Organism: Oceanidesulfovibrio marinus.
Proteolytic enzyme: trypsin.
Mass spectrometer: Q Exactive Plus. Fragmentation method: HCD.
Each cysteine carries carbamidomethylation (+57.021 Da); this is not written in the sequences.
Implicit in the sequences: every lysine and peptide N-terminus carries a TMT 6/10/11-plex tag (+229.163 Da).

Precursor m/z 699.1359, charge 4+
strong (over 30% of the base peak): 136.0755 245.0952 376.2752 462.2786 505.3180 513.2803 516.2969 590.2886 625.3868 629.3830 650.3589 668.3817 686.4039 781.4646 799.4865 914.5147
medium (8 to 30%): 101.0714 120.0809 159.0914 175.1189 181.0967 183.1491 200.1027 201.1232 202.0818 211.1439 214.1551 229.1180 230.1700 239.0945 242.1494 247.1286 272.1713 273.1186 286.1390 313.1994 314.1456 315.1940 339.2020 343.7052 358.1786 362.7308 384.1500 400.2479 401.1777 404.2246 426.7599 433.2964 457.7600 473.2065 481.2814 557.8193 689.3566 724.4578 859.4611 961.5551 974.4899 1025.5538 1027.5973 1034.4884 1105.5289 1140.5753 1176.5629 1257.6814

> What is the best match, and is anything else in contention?
* ASQLGLDISNAQIIDPM[Oxidation]LYEK 99%

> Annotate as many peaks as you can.
ion	m/z
immonium Q	101.0714
immonium Y	136.0755
internal AQ	200.1027
internal IS	201.1232
internal SN	202.0818
internal QL-CO	214.1551
internal LD	229.1180
tag ion	230.1700
internal QL	242.1494
internal PM[Oxidation]	245.0952
internal SNA	273.1186
internal GLD	286.1390
internal NAQ	314.1456
internal PM[Oxidation]L	358.1786
y1	376.2752
internal SNAQ	401.1777
internal IDPM[Oxidation]	473.2065
y6-CH4SO^2	481.2814
y2	505.3180
y6^2	513.2803
b3	516.2969
b4	629.3830
y3	668.3817
b5	686.4039
y4	781.4646
b6	799.4865
b7	914.5147
y6-CH4SO	961.5551
y6	1025.5538
b8	1027.5973
y7	1140.5753